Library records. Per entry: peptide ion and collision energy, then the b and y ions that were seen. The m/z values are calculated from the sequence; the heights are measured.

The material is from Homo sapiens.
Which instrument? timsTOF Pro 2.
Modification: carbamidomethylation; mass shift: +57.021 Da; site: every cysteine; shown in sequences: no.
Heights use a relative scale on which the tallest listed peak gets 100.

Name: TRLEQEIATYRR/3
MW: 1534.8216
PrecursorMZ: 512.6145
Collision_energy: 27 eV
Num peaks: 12
390.23 96 y6²⁺
500.28 68 b4
518.78 89 y8²⁺
595.33 79 y4
628.34 100 b5
639.84 93 y10²⁺
666.37 45 y5
681.36 31 b11²⁺
757.38 86 b6
870.47 60 b7
941.51 66 b8
1036.55 40 y8

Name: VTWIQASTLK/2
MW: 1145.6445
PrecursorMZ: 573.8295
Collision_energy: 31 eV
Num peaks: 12
361.24 21 y3
387.20 8 b3
448.28 15 y4
500.29 14 b4
519.31 31 y5
628.35 12 b5
647.37 100 y6
699.38 9 b6
760.46 58 y7
786.41 17 b7
946.54 60 y8
1047.58 18 y9

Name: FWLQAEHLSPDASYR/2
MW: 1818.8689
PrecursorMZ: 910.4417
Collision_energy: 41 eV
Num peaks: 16
334.15 31 b2
425.21 61 y3
447.24 58 b3
496.25 53 y4
575.30 44 b4
646.33 26 b5
708.33 84 y6
775.38 81 b6
795.36 100 y7
908.45 11 y8
912.44 89 b7
1025.52 50 b8
1045.51 77 y9
1174.55 52 y10
1245.59 47 y11
1486.73 43 y13

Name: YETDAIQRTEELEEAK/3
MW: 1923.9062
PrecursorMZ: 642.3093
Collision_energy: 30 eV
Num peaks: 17
293.11 43 b2
347.19 34 y3
394.16 25 b3
476.24 49 y4
489.24 44 b8²⁺
509.19 34 b4
552.78 39 y9²⁺
580.22 38 b5
616.81 32 y10²⁺
668.80 48 b11²⁺
673.35 63 y11²⁺
708.87 42 y12²⁺
766.38 63 y13²⁺
816.91 100 y14²⁺
821.37 6 b7
881.43 52 y15²⁺
948.45 33 y8

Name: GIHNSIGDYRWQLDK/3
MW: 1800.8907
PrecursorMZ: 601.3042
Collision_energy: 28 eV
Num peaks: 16
308.17 74 b3
375.22 50 y3
422.21 74 b4
504.77 83 y7²⁺
509.25 49 b5
590.79 76 y9²⁺
622.33 74 b6
647.33 85 y10²⁺
679.35 92 b7
689.36 100 y5
690.85 57 y11²⁺
714.34 81 b12²⁺
770.89 56 b13²⁺
794.38 75 b8
816.40 79 y13²⁺
828.40 51 b14²⁺

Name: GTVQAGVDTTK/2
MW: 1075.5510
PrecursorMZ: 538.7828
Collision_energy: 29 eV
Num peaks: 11
248.16 28 y2
349.21 25 y3
386.20 44 b4
457.24 17 b5
464.24 37 y4
563.30 16 y5
620.33 31 y6
691.36 100 y7
819.42 22 y8
918.49 40 y9
930.45 25 b10

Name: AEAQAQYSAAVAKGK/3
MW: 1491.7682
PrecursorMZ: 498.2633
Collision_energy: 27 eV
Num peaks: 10
403.27 45 y4
471.22 45 b5
547.30 73 y11²⁺
573.37 71 y6
599.28 60 b6
644.41 15 y7
646.85 100 y13²⁺
673.84 56 b14²⁺
894.50 46 y9
1093.60 61 y11

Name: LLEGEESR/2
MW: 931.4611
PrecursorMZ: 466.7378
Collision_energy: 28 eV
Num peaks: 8
227.18 9 b2
262.15 14 y2
356.22 13 b3
391.19 8 y3
520.24 5 y4
577.26 24 y5
706.30 100 y6
819.38 18 y7

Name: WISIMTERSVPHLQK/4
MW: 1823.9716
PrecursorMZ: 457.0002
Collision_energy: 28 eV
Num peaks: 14
387.20 18 b3
388.26 29 y3
482.79 46 y8²⁺
525.31 47 y4
597.83 46 y10²⁺
622.37 40 y5
663.35 100 y11²⁺
719.37 39 b12²⁺
719.90 20 y12²⁺
763.41 54 y13²⁺
808.47 22 y7
1017.52 20 b8
1203.62 16 b10
1325.70 21 y11

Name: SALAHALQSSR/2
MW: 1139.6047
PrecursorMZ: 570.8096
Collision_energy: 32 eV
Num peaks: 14
272.16 29 b3
343.20 24 b4
349.18 21 y3
477.24 29 y4
480.26 34 b5
551.29 43 b6
590.33 85 y5
661.36 100 y6
664.38 29 b7
792.44 15 b8
798.42 95 y7
869.46 28 y8
879.47 12 b9
982.54 11 y9

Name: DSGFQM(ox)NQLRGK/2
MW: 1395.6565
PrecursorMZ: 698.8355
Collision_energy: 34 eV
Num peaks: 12
260.09 72 b3
360.24 58 y3
407.16 96 b4
473.32 67 y4
535.21 72 b5
601.38 70 y5
715.42 64 y6
862.46 100 y7
924.35 90 b8
990.51 35 y8
1193.54 61 b10
1194.60 67 y10